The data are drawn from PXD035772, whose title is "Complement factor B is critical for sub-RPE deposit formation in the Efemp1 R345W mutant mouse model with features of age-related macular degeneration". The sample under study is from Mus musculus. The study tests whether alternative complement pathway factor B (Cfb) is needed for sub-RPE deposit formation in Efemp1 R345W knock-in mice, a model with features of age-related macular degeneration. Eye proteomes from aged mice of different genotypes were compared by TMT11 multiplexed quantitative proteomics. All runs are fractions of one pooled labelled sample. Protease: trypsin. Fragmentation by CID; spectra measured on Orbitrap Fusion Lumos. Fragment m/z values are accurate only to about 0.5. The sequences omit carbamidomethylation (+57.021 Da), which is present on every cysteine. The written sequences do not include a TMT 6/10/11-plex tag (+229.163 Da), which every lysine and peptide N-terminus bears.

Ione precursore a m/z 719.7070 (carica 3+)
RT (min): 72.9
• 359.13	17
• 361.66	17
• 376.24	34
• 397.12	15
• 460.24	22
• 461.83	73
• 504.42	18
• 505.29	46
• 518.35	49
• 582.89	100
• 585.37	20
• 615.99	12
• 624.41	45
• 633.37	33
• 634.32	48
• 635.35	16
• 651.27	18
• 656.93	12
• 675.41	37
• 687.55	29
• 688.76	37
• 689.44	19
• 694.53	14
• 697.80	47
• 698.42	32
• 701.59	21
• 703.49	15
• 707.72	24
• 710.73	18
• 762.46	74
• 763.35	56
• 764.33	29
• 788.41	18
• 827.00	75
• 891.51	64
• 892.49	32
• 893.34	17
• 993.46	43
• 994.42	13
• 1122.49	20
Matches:
1) LNQHAELETEEEEK: 99%
PTMs: only the fixed ones
Formula: C86[13C]8H151N21[15N]2O34
Calculated monoisotopic mass: 2156.1003 Da
Error: -0.5 ppm
Explained intensity: 70%
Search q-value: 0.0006
Observed mass: 2156.099 Da
Assignments: 582.89 = b8 2+; 827.00 = b12 2+; 762.46 = b11 2+; 461.83 = b6 2+; 891.51 = b13 2+; 763.35 = y4; 518.35 = b7 2+; 634.32 = y3; 697.80 = b10 2+; 505.29 = y2; 624.41 = b9-H2O 2+; 993.46 = y6; 376.24 = y1; 633.37 = b9 2+; 764.33 = y4 M+1; 585.37 = b3; 1122.49 = y7; 359.13 = y1-NH3; 361.66 = b4 2+; 635.35 = y3 M+1; 397.12 = b5 2+; 994.42 = y6 M+1